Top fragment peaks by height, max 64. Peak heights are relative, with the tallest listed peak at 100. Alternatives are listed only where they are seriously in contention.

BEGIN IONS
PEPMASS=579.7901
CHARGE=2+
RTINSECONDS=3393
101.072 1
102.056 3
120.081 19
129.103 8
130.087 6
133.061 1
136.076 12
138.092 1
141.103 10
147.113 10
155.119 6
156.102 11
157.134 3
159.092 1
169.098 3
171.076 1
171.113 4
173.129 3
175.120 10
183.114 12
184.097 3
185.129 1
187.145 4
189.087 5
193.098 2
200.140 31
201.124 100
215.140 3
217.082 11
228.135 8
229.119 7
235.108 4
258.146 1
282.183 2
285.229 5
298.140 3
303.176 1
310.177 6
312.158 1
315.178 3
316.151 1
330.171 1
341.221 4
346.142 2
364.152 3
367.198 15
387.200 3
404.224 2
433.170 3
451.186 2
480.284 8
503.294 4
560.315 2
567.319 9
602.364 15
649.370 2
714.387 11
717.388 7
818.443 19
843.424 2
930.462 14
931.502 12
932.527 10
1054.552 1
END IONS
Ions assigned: y1 +K = 147.113 | y2 +Y = 310.177 | y3 +G = 367.198 | y4 +L = 480.284 | y5 +S = 567.319 | y6 +F = 714.387 | y7 +E = 843.424 | y8 +S = 930.462 | b2 +DI = 229.119 | b3 +S = 316.151 | y1-18 = 129.103 | y1-17 = 130.087 | b3-18 = 298.140 | a2 = 201.124 | int(LG) = 171.113 | int(SE-28) = 189.087 | int(SE) = 217.082 | int(FS) = 235.108 | int(SLG) = 258.146 | int(SEF-18) = 346.142 | int(SEF) = 364.152 | int(SEFS) = 451.186 | imm(E) = 102.056 | imm(F) = 120.081 | imm(Y) = 136.076
Proposed sequence: DISEFSLGYK [0.99]
PTMs: none
Chemical formula: C53H79N11O18
Error: +4.5 ppm
Intensity explained: 55%
Bond coverage: 8 of 9
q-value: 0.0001
Residues the ladder does not order: D1-I2

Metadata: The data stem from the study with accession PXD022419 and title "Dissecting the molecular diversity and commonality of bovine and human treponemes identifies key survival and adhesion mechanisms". Sample details: organism: Treponema sp. T19; material: cell pellet. Enzymatic digestion was performed using trypsin. MS/MS acquired on Q Exactive.